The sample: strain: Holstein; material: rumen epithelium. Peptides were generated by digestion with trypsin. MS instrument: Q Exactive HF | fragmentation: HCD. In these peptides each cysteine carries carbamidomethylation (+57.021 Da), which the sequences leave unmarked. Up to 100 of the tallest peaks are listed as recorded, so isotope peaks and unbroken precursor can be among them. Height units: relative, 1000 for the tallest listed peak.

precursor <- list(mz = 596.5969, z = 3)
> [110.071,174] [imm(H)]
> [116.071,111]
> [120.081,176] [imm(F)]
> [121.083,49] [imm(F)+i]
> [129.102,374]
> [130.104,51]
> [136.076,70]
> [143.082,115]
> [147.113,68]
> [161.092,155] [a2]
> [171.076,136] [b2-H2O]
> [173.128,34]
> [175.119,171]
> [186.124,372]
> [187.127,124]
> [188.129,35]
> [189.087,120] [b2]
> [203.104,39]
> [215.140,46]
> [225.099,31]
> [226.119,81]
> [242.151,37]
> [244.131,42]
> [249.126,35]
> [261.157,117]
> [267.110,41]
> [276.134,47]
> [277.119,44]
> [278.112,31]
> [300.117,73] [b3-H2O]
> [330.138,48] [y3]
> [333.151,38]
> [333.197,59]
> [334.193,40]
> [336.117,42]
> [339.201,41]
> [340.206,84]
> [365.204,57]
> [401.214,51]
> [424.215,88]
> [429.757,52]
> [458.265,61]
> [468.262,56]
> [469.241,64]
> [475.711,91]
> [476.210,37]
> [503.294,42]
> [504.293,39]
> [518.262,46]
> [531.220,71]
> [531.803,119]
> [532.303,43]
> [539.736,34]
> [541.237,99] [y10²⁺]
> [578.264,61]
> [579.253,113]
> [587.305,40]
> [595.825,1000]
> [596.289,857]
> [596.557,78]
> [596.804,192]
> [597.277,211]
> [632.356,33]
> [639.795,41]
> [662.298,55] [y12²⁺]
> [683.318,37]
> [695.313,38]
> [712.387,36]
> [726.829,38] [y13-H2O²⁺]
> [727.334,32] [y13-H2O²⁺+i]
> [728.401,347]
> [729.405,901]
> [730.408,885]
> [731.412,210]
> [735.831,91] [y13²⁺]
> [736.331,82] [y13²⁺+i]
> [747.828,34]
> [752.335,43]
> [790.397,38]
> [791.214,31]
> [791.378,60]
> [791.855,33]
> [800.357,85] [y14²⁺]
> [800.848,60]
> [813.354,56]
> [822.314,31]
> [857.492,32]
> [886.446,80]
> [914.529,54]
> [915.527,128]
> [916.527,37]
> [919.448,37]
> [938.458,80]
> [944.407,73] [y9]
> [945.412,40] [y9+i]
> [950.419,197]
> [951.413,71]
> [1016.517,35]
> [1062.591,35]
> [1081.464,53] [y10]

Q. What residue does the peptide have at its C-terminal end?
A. Serine [S].

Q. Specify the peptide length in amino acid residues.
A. Length: 16 residues.

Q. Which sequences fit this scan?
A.
1. STEFLEHGDKQGEHSS, high, 99%

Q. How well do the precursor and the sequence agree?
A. From the calculated m/z, 596.5992, an error of -3.9 ppm follows.

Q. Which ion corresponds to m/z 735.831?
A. The annotation at m/z 735.831 is y13²⁺, which stands for the last 13 residues (FLEHGDKQGEHSS), charge 2+.

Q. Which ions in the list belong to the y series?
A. y3, y9, y10, y12, y13 and y14.

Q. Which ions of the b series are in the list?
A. b2.